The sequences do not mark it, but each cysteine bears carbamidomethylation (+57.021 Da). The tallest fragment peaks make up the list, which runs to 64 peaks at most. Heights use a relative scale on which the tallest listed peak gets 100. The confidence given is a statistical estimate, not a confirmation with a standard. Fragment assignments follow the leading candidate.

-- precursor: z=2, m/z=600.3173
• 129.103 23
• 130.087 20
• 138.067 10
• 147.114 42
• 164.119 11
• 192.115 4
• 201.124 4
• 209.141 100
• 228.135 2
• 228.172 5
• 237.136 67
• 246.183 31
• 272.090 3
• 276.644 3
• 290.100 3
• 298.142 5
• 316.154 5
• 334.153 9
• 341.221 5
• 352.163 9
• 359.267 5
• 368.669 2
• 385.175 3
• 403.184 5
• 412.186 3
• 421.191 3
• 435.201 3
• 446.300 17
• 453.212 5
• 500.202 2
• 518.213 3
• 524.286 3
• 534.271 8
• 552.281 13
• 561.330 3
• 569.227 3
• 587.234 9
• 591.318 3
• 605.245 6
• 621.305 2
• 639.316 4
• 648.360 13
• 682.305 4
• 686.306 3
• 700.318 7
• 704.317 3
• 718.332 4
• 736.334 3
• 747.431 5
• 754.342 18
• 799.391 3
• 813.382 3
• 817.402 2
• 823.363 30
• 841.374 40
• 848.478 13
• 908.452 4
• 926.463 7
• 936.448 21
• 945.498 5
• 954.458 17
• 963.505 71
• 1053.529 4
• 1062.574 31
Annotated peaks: 129.103 (y1-H2O+); 130.087 (y1-NH3+); 147.114 (y1+); 201.124 (internal-TV); 209.141 (a2+); 228.172 (y2-H2O+); 237.136 (b2+); 246.183 (y2+); 272.090 (internal-SDS-H2O); 276.644 (b5++); 290.100 (internal-SDS); 298.142 (internal-VDT-H2O); 316.154 (internal-VDT); 334.153 (b3-H2O+); 352.163 (b3+); 359.267 (y3+); 368.669 (b7-H2O++); 403.184 (internal-DTVS); 412.186 (b8-H2O++); 421.191 (b8++); 435.201 (b4-H2O+); 446.300 (y4+); 453.212 (b4+); 524.286 (a5+); 534.271 (b5-H2O+); 552.281 (b5+); 561.330 (y5+); 591.318 (precursor-H2O++); 621.305 (b6-H2O+); 639.316 (b6+); 648.360 (y6+); 736.334 (b7-H2O+); 747.431 (y7+); 754.342 (b7+); 813.382 (a8+); 823.363 (b8-H2O+); 841.374 (b8+); 848.478 (y8+); 926.463 (a9+); 936.448 (b9-H2O+); 945.498 (y9-H2O+); 954.458 (b9+); 963.505 (y9+); 1053.529 (b10+); 1062.574 (y10+)
Top hit: HVDTVSDSIVK
Certainty: 99%
PTMs: none
Formula: C51H86N14O19
Calculated mass: 1198.6194 Da
Matched intensity: 89%
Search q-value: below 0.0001
Source protein: DNA topoisomerase 2 (LOC113498195, A0A7E5W079)
Protein positions: 330-340
Measured neutral mass: 1198.620 Da
Order taken from the database: none

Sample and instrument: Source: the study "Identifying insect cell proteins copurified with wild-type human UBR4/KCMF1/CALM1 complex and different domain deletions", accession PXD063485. Biological source: Trichoplusia ni. Sample conditions: strain: High Five cells; material: purified recombinant human UBR4/KCMF1/CALM1 complex with copurified insect proteins; extract: HisTrap affinity and size-exclusion purification. enzyme=trypsin. The instrument in this experiment was Orbitrap Exploris 480; ions were fragmented by HCD.